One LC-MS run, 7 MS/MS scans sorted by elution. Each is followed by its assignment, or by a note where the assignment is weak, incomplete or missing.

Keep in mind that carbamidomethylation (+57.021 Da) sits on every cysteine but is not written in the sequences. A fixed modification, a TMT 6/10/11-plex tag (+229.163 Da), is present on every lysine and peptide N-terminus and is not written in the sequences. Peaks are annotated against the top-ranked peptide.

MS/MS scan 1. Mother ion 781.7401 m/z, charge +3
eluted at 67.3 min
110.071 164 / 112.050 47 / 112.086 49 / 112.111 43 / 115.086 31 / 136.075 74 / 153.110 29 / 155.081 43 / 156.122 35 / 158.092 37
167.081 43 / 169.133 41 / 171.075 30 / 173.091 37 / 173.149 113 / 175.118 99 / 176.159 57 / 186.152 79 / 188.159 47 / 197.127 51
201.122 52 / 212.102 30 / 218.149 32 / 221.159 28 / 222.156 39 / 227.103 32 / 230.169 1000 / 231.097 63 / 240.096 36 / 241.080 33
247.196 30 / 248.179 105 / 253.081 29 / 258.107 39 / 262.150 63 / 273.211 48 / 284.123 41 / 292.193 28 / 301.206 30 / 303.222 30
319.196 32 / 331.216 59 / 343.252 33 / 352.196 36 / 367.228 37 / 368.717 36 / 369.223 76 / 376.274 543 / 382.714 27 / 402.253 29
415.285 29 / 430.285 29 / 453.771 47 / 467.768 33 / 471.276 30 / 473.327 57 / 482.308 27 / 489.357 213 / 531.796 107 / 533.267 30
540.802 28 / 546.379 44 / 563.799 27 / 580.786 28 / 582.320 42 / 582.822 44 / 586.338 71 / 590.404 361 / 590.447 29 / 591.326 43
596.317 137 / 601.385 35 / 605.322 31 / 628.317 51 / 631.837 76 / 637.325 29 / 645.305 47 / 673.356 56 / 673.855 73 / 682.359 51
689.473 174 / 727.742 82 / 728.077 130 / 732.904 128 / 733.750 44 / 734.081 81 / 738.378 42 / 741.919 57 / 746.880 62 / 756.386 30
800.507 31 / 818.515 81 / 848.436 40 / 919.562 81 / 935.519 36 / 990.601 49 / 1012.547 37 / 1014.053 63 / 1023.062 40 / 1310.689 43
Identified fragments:
- y1 +K, 376.274
- y2 +L, 489.357
- y3 +T, 590.404
- y4 +V, 689.473
- y5 +E, 818.515
- y6 +T, 919.562
- y7 +A, 990.601
- y5-H2O, 800.507
- b8-H3PO4 2+, 563.799
- b9-H3PO4 2+, 628.317
- imm R-NH3, 112.086
- intact tag, 230.169
Sequences that fit:
1. M[+15.9949]S[+79.9663]RPEAVQEATEVTLK: 0.99
Chemical formula: C91[13C]8H170N23[15N]2O35PS; Precursor mass error: +1.1 ppm; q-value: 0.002

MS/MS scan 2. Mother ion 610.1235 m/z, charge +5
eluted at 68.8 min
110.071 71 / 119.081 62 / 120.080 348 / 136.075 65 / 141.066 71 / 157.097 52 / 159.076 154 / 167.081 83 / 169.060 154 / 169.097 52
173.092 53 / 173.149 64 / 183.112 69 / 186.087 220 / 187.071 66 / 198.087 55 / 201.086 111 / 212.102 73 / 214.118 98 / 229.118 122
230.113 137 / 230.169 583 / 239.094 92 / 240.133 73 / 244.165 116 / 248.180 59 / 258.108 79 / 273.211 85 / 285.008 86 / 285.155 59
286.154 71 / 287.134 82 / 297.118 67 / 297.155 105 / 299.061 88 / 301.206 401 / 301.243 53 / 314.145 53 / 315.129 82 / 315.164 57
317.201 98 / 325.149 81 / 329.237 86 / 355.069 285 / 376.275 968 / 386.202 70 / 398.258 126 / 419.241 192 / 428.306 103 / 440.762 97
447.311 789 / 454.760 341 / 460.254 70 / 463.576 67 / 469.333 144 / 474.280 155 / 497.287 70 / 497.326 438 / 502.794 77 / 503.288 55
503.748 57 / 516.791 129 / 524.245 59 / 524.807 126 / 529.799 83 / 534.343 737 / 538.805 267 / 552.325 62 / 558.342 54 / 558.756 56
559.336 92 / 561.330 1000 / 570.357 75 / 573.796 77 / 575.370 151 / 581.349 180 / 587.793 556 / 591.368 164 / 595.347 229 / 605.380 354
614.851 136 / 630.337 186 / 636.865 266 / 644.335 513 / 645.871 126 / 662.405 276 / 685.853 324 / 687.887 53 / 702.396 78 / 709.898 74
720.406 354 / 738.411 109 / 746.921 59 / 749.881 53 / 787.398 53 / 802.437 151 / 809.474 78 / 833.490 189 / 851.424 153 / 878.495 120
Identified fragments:
- y1 +K, 376.275
- y2 +A, 447.311
- y3 +S, 534.343
- y4 +A, 605.380
- y5 +D, 720.406
- y6 +L, 833.490
- b1 +S, 317.201
- b3 +PR, 570.357
- b7 2+, 503.748
- b9 2+ +PA, 587.793
- b10 2+ +I, 644.335
- b13 2+ +TQG, 787.398
- b14 2+ +Q, 851.424
- y5-H2O, 702.396
- b6-H3PO4 2+, 419.241
- b7-H3PO4 2+, 454.760
- b8-H3PO4 2+, 503.288
- b9-H3PO4 2+, 538.805
- b10-H3PO4 2+, 595.347
- b11-H3PO4 2+, 645.871
- b11-H2O 2+, 685.853
- b12-H3PO4 2+, 709.898
- b12-H2O 2+, 749.881
- b13-H3PO4 2+, 738.411
- b14-H3PO4 2+, 802.437
- int. AS-H2O, 141.066
- int. GV, 157.097
- int. AS, 159.076
- int. EG-H2O, 169.060
- int. AP, 169.097
- int. AE-CO, 173.092
- int. QG, 186.087
- int. EG, 187.071
- int. AE, 201.086
- int. TQ-H2O, 212.102
- int. GGV, 214.118
- int. LD, 229.118
- int. TQ, 230.113
- int. APA, 240.133
- int. AEG, 258.108
- int. GQV, 285.155
- int. TQG, 287.134
- int. QGQ, 314.145
- int. AEGG, 315.129
- intact tag, 230.169
Sequences that fit:
1. SPRPTS[+79.9663]APAITQGQVAEGGVLDASAK: 0.65
2. SPRPT[+79.9663]SAPAITQGQVAEGGVLDASAK: 0.30

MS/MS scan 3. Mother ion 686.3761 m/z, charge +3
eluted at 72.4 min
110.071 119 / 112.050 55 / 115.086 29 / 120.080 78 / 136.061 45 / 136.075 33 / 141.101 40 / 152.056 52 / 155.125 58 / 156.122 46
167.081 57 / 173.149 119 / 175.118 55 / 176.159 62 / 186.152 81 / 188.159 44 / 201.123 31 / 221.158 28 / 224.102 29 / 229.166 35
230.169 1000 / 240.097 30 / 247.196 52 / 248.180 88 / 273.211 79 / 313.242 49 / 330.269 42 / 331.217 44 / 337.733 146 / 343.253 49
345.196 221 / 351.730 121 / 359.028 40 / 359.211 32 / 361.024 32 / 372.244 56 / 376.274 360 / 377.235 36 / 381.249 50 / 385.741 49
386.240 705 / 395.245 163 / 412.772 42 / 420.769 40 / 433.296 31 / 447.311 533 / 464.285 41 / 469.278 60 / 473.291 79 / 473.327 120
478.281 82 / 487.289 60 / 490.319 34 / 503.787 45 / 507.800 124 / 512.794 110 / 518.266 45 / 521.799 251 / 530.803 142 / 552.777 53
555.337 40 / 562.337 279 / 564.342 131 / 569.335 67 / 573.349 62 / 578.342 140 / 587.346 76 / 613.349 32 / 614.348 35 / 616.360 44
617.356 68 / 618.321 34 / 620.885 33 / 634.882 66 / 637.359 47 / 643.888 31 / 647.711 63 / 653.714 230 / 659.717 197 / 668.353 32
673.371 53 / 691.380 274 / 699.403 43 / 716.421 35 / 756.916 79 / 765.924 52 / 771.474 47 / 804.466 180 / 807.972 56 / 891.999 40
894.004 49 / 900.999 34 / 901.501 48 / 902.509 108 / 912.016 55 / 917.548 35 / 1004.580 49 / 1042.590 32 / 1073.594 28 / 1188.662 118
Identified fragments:
- y1 +K, 376.274
- y2 +A, 447.311
- y3 +D, 562.337
- y4 +E, 691.380
- y5 +L, 804.466
- y6 +L, 917.548
- y7 +S, 1004.580
- y9 +PS, 1188.662
- b1 +D, 345.196
- b2 2+ +K, 351.730
- y4-H2O, 673.371
- y8-H2O, 1073.594
- y11-H3PO4 2+, 807.972
- b3-H3PO4, 771.474
- b3-H3PO4 2+, 386.240
- b5-H3PO4 2+, 478.281
- b5-H2O 2+, 518.266
- b6-H3PO4, 1042.590
- b6-H3PO4 2+, 521.799
- b7-H3PO4 2+, 578.342
- b7-H2O 2+, 618.321
- b8-H3PO4 2+, 634.882
- b9-H3PO4 2+, 699.403
- b10-H3PO4 2+, 756.916
- prec-H3PO4 3+, 653.714
- int. SL, 201.123
- intact tag, 230.169
Sequences that fit:
1. DKS[+79.9663]PSSLLEDAK: 0.98
Chemical formula: C78[13C]12H153N17[15N]3O31P; Precursor mass error: +0.1 ppm; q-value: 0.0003

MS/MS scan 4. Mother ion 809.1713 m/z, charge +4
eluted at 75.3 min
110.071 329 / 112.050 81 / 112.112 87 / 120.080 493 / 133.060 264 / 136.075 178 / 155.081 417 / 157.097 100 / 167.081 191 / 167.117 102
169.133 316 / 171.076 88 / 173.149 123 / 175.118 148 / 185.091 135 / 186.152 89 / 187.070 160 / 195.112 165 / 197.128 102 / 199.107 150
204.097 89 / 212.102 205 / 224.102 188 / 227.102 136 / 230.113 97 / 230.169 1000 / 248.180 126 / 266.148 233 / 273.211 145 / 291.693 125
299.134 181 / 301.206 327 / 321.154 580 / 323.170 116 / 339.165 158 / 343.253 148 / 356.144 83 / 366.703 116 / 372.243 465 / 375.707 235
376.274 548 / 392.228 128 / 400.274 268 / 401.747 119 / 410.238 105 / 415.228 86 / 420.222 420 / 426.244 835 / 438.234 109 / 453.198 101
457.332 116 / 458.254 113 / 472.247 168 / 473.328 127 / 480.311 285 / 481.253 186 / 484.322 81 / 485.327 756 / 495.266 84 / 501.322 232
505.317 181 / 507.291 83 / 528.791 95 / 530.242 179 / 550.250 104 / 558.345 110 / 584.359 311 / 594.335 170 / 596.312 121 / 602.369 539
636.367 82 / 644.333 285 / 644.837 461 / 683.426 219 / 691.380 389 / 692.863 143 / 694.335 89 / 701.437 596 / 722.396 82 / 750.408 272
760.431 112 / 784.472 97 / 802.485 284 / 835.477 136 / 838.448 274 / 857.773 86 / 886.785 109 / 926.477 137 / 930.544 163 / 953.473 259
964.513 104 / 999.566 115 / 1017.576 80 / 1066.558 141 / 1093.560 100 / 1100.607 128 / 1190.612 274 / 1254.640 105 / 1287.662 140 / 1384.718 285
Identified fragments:
- y1 +R, 175.118
- y4 +PGP, 426.244
- b1 +A, 301.206
- b2 +V, 400.274
- b3 +T, 501.322
- b4 +T, 602.369
- b5 +V, 701.437
- b6 +T, 802.485
- b7 +Q, 930.544
- b8 +S, 1017.576
- y5-H3PO4, 495.266
- y6-H3PO4, 594.335
- y7-H3PO4, 722.396
- y8-H3PO4, 835.477
- y9-H3PO4, 964.513
- y10-H3PO4, 1093.560
- y11-H3PO4, 1190.612
- y12-H3PO4, 1287.662
- y12-H3PO4 2+, 644.333
- y13-H3PO4, 1384.718
- y13-H3PO4 2+, 692.863
- b4-H2O, 584.359
- b5-H2O, 683.426
- b6-H2O, 784.472
- b8-H2O, 999.566
- b9-H2O, 1100.607
- a1, 273.211
- a3, 473.328
- int. PGPS, 339.165
- int. PEE, 356.144
- int. PGPSV, 438.234
- int. PPEE, 453.198
- int. PPPEE, 550.250
- int. PPEELQ, 694.335
- intact tag, 230.169
Sequences that fit:
1. AVTTVTQSTPVPGPSVPPPEELQVS[+79.9663]PGPR: 0.99
Chemical formula: C137[13C]4H231N35[15N]O48P; Precursor mass error: -0.7 ppm

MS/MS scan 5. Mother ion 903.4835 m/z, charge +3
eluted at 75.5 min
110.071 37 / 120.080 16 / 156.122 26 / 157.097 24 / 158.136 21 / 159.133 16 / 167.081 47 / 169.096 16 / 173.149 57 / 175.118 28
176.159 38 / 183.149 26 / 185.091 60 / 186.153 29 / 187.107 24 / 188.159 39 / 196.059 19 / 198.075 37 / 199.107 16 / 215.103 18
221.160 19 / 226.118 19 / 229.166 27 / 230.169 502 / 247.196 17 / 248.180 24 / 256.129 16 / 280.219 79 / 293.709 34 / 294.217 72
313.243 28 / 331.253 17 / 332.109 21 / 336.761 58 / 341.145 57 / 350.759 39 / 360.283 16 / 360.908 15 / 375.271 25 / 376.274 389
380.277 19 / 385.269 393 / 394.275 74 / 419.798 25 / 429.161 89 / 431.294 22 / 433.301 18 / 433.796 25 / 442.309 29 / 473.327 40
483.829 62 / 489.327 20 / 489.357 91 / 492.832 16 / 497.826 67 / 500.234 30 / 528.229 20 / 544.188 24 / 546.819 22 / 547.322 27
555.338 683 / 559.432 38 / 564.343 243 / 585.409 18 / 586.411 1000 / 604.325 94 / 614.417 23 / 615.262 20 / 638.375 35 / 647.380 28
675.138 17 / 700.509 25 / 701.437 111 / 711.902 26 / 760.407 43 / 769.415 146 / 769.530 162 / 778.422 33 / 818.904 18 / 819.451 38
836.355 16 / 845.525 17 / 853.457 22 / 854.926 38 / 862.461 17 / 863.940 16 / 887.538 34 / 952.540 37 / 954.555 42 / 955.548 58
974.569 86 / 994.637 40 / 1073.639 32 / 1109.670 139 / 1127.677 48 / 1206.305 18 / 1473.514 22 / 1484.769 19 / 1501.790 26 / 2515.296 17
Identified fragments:
- y1 +K, 376.274
- y2 +L, 489.357
- y3 +P, 586.411
- y3 2+, 293.709
- y4 +D, 701.437
- y6 +SV, 887.538
- y7 +S, 974.569
- y8 +V, 1073.639
- y12, 1501.790
- b1 2+ +K, 294.217
- b2 +L, 700.509
- b2 2+, 350.759
- b6 2+, 604.325
- y12-NH3, 1484.769
- y14-H2O 2+, 863.940
- b3-H3PO4, 769.530
- b3-H3PO4 2+, 385.269
- b4-H3PO4 2+, 433.796
- b5-H3PO4, 994.637
- b5-H3PO4 2+, 497.826
- b6-H3PO4, 1109.670
- b6-H3PO4 2+, 555.338
- b8-H3PO4 2+, 647.380
- b9-H3PO4 2+, 711.902
- b10-H3PO4 2+, 769.415
- b12-H3PO4 2+, 862.461
- a1, 559.432
- int. PS-CO, 157.097
- int. PS-H2O, 167.081
- int. VS-H2O, 169.096
- int. PS, 185.091
- int. VS, 187.107
- int. DV, 215.103
- int. PQ, 226.118
- int. SED, 332.109
- int. PQD, 341.145
- int. DPSE, 429.161
- int. PSEDV, 528.229
- int. PSEDVS, 615.262
- intact tag, 230.169
Sequences that fit:
1. KLS[+79.9663]PQDPSEDVSSVDPLK: 0.99
Chemical formula: C107[13C]12H198N24[15N]3O41P; Precursor mass error: -0.1 ppm

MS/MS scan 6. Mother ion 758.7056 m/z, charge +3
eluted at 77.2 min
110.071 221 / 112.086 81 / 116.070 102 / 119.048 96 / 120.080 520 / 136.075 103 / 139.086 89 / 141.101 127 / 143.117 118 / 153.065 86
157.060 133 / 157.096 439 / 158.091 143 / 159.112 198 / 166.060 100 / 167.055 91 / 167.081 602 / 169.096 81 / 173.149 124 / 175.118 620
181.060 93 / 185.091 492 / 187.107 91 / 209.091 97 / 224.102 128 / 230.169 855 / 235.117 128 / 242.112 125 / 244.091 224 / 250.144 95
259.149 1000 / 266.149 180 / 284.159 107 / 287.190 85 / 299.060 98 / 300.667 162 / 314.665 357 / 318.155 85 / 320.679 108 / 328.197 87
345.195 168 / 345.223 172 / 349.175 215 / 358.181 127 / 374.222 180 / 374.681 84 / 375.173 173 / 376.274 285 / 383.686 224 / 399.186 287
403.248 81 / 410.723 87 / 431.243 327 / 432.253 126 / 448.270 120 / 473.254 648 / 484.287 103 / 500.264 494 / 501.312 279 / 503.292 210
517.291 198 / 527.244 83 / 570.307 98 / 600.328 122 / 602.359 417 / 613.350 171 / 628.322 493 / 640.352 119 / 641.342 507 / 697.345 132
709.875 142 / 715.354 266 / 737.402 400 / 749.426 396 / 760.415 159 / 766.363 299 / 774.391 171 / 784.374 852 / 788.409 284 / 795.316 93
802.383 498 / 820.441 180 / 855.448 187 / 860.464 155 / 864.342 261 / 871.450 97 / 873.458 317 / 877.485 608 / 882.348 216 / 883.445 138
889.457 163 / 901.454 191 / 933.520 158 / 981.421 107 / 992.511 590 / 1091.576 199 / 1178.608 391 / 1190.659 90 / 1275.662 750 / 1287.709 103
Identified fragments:
- y1 +R, 175.118
- y3 +GI, 345.223
- y5 +GV, 501.312
- y6 +T, 602.359
- y7 +F, 749.426
- y8 +Q, 877.485
- y9 +D, 992.511
- y10 +V, 1091.576
- y11 +S, 1178.608
- y12 +P, 1275.662
- b1 +G, 287.190
- b2 +S, 374.222
- b3 +G, 431.243
- y1-NH3, 158.091
- y3-NH3, 328.197
- y5-NH3, 484.287
- y8-NH3, 860.464
- b4-H3PO4, 500.264
- b5-H3PO4, 628.322
- b6-H3PO4, 715.354
- b6-H2O, 795.316
- b7-H3PO4, 802.383
- b7-H2O, 882.348
- b8-H3PO4, 901.454
- b8-H2O, 981.421
- a3, 403.248
- int. SVP-H2O, 266.149
- int. SVP, 284.159
- int. PSVD, 399.186
- int. PSVDQ, 527.244
- imm R-NH3, 112.086
- imm F, 120.080
- intact tag, 230.169
Sequences that fit:
1. GSGS[+79.9663]QSSVPSVDQFTGVGIR: 0.99
Chemical formula: C90[13C]4H154N26[15N]O36P; Precursor mass error: +2.5 ppm

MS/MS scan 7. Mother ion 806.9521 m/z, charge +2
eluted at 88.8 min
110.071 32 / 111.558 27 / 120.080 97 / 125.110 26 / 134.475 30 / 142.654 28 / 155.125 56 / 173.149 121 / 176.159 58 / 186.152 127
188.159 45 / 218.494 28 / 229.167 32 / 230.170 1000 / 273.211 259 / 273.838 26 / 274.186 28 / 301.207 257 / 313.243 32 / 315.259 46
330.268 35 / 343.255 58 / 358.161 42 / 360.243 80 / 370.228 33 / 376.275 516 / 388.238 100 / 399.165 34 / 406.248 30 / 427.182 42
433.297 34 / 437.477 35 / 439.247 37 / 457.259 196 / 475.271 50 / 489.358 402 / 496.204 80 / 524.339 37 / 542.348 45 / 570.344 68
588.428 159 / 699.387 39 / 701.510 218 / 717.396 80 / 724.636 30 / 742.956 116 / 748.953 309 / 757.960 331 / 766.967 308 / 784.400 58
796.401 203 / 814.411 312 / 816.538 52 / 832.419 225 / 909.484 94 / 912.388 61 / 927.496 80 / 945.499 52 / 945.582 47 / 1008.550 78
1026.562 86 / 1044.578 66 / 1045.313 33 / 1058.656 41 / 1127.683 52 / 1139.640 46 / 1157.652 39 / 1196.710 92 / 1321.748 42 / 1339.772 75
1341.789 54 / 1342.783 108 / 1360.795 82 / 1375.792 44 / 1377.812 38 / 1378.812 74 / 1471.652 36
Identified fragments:
- y1 +K, 376.275
- y2 +L, 489.358
- y3 +V, 588.428
- y4 +L, 701.510
- y5 +D, 816.538
- y6 +E, 945.582
- y7 +L, 1058.656
- b1 +A, 301.207
- b2 +S, 388.238
- b6, 912.388
- y8-H3PO4, 1127.683
- b2-H2O, 370.228
- b3-H3PO4, 457.259
- b4-H3PO4, 570.344
- b5-H3PO4, 699.387
- b6-H3PO4, 814.411
- b7-H3PO4, 927.496
- b8-H3PO4, 1026.562
- b9-H3PO4, 1139.640
- a1, 273.211
- a2, 360.243
- prec-H3PO4 2+, 757.960
- int. LED, 358.161
- intact tag, 230.170
Sequences that fit:
1. ASS[+79.9663]LEDLVLK: 0.99
Chemical formula: C63[13C]8H124N13[15N]2O24P; Precursor mass error: +0.4 ppm; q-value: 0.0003

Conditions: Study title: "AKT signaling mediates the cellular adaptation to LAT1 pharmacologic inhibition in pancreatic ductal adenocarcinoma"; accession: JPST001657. Sample: Homo sapiens. Proteolytic enzyme: trypsin. Run on Q Exactive.